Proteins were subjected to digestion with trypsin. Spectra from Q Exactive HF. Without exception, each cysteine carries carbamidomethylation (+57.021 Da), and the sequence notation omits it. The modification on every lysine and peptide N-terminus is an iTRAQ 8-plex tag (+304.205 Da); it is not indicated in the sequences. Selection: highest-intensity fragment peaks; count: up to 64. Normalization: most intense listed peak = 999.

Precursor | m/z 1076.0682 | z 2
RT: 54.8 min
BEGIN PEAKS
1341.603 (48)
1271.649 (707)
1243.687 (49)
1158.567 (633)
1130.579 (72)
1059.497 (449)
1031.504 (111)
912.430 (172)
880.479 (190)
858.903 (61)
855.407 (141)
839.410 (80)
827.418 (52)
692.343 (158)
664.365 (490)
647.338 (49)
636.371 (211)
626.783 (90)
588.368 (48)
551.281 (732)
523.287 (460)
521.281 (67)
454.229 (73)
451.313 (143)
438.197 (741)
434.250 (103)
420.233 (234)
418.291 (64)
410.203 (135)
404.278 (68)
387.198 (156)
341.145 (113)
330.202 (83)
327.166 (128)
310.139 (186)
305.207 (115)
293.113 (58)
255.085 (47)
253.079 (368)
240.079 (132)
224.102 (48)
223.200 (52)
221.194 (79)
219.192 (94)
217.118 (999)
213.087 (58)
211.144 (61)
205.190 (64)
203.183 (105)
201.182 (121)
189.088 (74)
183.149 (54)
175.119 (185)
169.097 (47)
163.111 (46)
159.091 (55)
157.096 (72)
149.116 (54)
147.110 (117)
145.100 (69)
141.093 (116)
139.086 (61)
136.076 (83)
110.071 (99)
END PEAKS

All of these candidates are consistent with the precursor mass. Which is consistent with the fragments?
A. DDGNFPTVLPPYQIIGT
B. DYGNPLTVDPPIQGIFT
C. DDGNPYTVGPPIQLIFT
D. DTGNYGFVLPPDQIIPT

DTGNYGFVLPPDQIIPT, candidate D. Number of matched b and y ions: 1 for A, 1 for B, 1 for C and 11 for D.

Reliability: secure, 99%
Peaks accounted for:
ion	m/z
y(2)	217.118
PPDQ internal	438.197
PPDQI internal	551.281
b(9)	1271.649
b(8)	1158.567
PPDQII internal	664.365
b(7)	1059.497
b(1)	420.233
y(8)	880.479
PPD internal	310.139
b(6)	912.430
b(4)	692.343
b(5)	855.407
PDQ internal	341.145
a(7)	1031.504
y(3)	330.202
immonium Y	136.076
PDQI internal	454.229
b(2)	521.281
a(5)	827.418